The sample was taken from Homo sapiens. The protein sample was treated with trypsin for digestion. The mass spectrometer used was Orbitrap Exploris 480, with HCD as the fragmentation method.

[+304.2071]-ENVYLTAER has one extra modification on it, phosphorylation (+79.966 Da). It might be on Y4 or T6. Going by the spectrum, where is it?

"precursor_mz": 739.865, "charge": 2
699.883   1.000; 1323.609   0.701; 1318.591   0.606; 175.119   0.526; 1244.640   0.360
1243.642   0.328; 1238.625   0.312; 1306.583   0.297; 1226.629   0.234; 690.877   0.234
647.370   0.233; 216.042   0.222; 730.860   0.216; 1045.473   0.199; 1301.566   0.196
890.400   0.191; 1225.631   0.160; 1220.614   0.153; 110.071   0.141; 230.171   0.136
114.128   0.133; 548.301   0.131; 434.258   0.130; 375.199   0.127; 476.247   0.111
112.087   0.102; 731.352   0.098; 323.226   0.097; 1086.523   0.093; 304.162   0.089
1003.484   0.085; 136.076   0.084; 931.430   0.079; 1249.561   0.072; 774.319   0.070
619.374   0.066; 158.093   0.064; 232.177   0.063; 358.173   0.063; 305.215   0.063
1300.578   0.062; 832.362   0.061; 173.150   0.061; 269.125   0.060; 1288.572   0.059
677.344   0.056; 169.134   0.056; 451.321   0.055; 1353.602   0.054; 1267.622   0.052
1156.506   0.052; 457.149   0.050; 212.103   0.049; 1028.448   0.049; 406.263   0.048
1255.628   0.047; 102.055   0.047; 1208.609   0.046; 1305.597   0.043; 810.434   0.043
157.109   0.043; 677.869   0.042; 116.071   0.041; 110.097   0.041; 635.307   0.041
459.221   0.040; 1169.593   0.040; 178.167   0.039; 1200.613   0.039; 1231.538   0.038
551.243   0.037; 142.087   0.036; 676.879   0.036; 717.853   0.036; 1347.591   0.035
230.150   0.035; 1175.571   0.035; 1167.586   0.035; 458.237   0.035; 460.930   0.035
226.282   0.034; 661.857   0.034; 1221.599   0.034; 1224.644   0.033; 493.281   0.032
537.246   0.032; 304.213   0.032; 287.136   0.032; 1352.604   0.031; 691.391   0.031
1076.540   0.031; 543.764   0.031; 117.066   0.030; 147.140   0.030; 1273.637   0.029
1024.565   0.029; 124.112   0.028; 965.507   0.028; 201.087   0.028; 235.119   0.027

Placement on Y4 fits y4 at 476.247, b4 at 890.400 and b5 at 1003.484; placement on T6 does not. Site = Y4; peptide = [+304.2071]-ENVY[+79.9663]LTAER.

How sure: firm, 99%
Ion assignments: 175.119 y1 | 304.162 y2 | 375.199 y3 | 476.247 y4 | 832.362 y6 | 931.430 y7 | 1045.473 y8 | 434.258 b1 | 548.301 b2 | 647.370 b3 | 890.400 b4 | 1003.484 b5 | 1175.571 b7 | 157.109 y1-H2O | 158.093 y1-NH3 | 287.136 y2-NH3 | 358.173 y3-NH3 | 458.237 y4-H2O | 459.221 y4-NH3 | 1028.448 y8-NH3 | 1086.523 b6-H2O | 406.263 a1 | 619.374 a3 | 690.877 parent-H3PO4^2 | 730.860 parent-H2O^2 | 731.352 parent-NH3^2 | 457.149 int(NVY[+79.9663]) | 102.055 immonium E | 112.087 immonium R-NH3 | 136.076 immonium Y | 216.042 immonium Y(ph) | 305.215 whole tag